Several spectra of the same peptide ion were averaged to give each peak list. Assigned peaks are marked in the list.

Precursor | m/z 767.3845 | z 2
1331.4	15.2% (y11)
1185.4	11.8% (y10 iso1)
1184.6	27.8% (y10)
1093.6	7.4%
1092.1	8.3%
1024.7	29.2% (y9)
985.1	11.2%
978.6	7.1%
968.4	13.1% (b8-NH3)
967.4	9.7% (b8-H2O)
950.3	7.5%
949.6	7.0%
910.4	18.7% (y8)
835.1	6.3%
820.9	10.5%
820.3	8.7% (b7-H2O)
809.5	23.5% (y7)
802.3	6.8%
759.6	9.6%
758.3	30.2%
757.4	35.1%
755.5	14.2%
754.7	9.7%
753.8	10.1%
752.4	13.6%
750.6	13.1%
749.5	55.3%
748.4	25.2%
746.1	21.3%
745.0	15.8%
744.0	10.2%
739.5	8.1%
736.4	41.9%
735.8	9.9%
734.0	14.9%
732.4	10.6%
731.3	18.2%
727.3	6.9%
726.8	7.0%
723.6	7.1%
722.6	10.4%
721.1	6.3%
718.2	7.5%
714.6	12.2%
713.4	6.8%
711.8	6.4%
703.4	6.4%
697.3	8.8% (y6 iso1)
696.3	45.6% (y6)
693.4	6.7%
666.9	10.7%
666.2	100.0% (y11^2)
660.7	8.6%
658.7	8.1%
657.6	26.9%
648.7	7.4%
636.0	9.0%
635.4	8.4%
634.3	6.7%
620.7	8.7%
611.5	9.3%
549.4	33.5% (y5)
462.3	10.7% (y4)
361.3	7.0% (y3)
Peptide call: TTFC[Carbamidomethyl]NTLFSTTIK (0.99)
Chemical formula: C68H108N16O22S; Theoretical neutral mass: 1532.7545 Da; Share of listed intensity explained: 37%; Cleavages seen: 9 of 12; Source protein: Septin homolog spn4 (spn4, P48009)

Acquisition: Organism of origin: Schizosaccharomyces pombe. Precursors were fragmented using CID. Fragment m/z values are accurate only to about 0.5.